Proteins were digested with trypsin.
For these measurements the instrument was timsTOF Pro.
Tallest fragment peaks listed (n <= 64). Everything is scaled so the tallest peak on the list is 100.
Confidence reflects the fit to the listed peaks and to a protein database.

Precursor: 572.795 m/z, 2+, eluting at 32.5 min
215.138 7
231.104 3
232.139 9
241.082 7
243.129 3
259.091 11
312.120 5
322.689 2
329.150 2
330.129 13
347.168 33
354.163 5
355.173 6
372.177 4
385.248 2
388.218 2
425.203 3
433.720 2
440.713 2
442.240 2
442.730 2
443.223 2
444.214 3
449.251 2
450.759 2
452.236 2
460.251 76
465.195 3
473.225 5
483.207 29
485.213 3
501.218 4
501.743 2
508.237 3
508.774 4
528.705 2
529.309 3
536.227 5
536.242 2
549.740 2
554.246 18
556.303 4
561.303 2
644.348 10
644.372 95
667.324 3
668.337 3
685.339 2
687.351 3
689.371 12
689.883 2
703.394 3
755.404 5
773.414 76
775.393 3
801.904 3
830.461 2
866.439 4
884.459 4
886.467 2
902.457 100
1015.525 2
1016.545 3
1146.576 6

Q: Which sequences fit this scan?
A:
1. EIEEALLDGR	0.99

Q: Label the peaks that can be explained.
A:
- a_2, 215.138
- y_2, 232.139
- internal EE-H2O, 241.082
- internal EE, 259.091
- internal EEA-H2O, 312.120
- y_6++, 322.689
- internal EEA, 330.129
- y_3, 347.168
- b_3-H2O, 354.163
- b_3, 372.177
- y_4-H2O, 442.240
- y_8-H2O++, 442.730
- y_4-NH3, 443.223
- y_4, 460.251
- a_4, 473.225
- b_4-H2O, 483.207
- b_4, 501.218
- b_5-H2O, 554.246
- y_5-NH3, 556.303
- y_6, 644.372
- b_6-H2O, 667.324
- b_6, 685.339
- y_7-H2O, 755.404
- y_7, 773.414
- y_8, 902.457

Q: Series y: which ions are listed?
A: y2, y3, y4, y6, y7 and y8.

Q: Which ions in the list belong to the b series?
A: b3, b4 and b6.